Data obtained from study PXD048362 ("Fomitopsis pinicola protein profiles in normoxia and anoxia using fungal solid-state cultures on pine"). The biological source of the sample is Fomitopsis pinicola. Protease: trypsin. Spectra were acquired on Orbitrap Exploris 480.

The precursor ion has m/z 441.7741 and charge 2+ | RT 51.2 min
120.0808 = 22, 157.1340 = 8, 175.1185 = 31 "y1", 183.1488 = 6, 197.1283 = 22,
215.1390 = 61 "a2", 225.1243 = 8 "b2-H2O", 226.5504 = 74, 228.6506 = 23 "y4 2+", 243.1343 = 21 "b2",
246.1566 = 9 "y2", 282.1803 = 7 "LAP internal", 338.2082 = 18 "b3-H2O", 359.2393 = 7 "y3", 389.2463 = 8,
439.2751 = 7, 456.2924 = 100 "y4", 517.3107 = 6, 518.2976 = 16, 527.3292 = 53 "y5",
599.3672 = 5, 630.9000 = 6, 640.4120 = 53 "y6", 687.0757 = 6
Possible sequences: {"ELLAPLAR": "99%"}
Mods: none; Molecular formula: C40H71N11O11; Precursor error: +0.2 ppm; Share of listed intensity explained: 68%; Bonds covered: 6 of 7